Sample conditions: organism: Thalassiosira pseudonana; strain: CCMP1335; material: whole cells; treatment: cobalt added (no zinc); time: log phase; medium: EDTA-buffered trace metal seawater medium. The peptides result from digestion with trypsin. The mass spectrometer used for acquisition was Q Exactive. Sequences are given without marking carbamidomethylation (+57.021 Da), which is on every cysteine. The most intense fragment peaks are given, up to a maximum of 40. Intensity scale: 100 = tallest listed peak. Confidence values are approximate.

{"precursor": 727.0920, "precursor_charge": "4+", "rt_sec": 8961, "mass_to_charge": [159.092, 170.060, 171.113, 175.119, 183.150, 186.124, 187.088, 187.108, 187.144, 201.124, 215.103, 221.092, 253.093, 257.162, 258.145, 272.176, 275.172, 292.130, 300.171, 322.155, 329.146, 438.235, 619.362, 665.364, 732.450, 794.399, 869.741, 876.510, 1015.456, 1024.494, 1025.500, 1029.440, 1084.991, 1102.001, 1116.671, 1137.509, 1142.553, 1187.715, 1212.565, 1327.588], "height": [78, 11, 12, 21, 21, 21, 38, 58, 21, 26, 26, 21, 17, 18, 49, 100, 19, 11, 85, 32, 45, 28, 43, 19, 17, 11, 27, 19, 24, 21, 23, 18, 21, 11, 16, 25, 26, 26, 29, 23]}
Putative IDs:
1. IWYGIATAHDLEAHDGMTEENLYQK (90%)
Modifications: none | Elemental formula: C129H189N33O42S | Precursor error: +0.0 ppm | Bonds covered: 9 of 24 | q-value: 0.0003 | Precursor neutral mass: 2904.339 Da | Residues whose order the peaks leave open: I1-W2, Y3-A8, H9-H14, G16-M17, T18-E19, N21-L22, Q24-K25
Fragment assignments: y2 +QK at 275.172; y3 +Y at 438.235; y5 +NL at 665.364; y6 +E at 794.399; y8 +TE at 1024.494; y10 +GM at 1212.565; y11 +D at 1327.588; y17++ at 1015.456; b2 +IW at 300.171; y2-H2O at 257.162; y2-NH3 at 258.145; y9-H2O at 1137.509; a2 at 272.176; int GI at 171.113; int YG at 221.092; int HD at 253.093; int YQ at 292.130; immonium W at 159.092; y8 isotope at 1025.500